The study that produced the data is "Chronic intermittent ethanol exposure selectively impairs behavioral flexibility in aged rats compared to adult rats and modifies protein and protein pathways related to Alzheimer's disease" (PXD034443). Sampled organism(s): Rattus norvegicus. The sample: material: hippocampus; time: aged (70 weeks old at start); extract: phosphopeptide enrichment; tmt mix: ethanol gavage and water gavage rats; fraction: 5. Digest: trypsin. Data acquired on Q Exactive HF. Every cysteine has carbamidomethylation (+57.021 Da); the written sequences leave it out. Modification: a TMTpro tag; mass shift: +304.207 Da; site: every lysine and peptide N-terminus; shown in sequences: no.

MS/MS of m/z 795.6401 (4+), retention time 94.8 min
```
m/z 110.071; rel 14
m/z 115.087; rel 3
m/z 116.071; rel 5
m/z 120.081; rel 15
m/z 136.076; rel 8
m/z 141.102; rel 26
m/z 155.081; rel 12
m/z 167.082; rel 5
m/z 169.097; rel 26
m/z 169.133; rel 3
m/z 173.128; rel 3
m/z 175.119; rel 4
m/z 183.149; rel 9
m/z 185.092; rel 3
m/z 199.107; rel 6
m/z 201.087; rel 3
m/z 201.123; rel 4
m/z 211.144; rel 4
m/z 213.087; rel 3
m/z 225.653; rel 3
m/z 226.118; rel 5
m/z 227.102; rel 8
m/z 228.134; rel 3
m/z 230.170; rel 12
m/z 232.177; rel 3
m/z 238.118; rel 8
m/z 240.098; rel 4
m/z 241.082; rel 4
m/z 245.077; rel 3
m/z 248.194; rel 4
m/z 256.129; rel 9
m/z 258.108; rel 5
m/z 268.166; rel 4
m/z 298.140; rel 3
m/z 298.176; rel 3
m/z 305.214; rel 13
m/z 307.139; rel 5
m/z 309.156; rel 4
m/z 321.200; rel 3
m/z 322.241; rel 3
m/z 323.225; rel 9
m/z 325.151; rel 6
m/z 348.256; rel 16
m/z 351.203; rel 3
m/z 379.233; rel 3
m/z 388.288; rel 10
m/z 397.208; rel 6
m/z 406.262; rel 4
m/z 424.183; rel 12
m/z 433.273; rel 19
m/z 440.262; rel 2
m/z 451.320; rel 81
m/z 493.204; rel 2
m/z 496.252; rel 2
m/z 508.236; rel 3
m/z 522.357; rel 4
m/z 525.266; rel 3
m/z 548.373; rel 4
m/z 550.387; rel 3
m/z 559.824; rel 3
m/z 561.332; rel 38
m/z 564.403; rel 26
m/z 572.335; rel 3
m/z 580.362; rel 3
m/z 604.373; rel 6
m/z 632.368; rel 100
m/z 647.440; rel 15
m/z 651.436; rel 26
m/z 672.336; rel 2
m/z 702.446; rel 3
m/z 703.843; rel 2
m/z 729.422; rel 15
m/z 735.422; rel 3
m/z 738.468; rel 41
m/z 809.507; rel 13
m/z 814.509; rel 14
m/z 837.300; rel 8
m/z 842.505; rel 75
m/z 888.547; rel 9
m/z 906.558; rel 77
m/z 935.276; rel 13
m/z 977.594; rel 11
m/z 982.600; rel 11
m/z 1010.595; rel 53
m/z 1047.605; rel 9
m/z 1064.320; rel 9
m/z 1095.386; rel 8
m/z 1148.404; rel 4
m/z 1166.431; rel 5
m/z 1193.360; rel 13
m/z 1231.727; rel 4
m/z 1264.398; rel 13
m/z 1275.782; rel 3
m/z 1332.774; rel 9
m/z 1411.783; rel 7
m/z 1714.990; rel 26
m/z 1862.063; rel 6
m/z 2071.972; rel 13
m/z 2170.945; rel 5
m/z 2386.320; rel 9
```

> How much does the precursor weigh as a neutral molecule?
3178.531 Da, from (m/z − 1.00728) × 4.

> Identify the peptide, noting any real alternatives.
QQAPLPAPPNDS[+79.9663]DNDEEAPASSLK
Reliability: 99%

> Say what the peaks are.
141.102 int(AP-28), 169.097 int(AP), 173.128 int(SL-28), 183.149 int(PL-28), 201.087 int(EA), 201.123 int(SL), 211.144 int(PL), 238.118 int(PAS-18), 245.077 int(DE), 256.129 int(PAS), 298.140 int(EAP), 305.214 tag ion, 309.156 int(PPN), 379.233 int(APLP), 424.183 int(PPND), 433.273 b1, 451.320 y1, 561.332 b2, 564.403 y2, 604.373 a3, 632.368 b3, 651.436 y3, 729.422 b4, 738.468 y4, 809.507 y5, 814.509 a5, 842.505 b5, 888.547 y6-18, 906.558 y6, 977.594 y7, 982.600 a7, 1010.595 b7, 2071.972 y17-98

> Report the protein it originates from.
Protein TANC1 (Tanc1, Q6F6B3), residues 1418 to 1441.

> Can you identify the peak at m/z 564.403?
It is y2 at m/z 564.403: the last 2 residues (LK), charge 1+.